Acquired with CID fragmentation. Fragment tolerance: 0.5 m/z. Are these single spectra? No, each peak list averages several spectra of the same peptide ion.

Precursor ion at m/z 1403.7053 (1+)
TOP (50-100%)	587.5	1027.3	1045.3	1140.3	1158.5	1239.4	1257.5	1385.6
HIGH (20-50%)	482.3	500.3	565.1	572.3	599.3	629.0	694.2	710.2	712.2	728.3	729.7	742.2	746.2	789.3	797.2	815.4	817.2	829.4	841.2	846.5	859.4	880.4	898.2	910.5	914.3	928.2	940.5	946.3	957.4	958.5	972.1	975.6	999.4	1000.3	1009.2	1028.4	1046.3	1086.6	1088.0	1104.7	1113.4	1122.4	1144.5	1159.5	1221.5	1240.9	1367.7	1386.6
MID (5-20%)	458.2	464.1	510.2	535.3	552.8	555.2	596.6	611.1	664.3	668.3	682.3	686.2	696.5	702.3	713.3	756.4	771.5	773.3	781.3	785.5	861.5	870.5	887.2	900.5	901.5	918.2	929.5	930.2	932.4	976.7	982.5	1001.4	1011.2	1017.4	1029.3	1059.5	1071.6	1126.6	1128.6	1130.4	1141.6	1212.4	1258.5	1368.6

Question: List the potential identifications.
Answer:
* IWEEGSDEVLVK | confident, 99%

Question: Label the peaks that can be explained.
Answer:
587.5: y5
702.3: b6 or y6
771.5: y7-H2O
789.3: a7 or y7
846.5: y8
946.3: b8
958.5: y9-NH3
975.6: y9
976.7: y9 M+1
1017.4: a9
1027.3: b9-H2O
1028.4: b9-H2O M+1
1045.3: b9
1046.3: b9 M+1
1086.6: y10-H2O
1104.7: y10
1158.5: b10
1159.5: b10 M+1
1257.5: b11
1258.5: b11 M+1
1385.6: precursor-H2O

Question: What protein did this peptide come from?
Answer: Uncharacterized protein YccJ (yccJ, P0AB14), residues 42 to 53.

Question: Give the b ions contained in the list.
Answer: b8, b9, b10 and b11.

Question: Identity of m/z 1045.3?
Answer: m/z 1045.3 is labelled b9, which refers to the first 9 residues (IWEEGSDEV), charge 1+.

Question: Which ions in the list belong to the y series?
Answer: y5, y8, y9 and y10.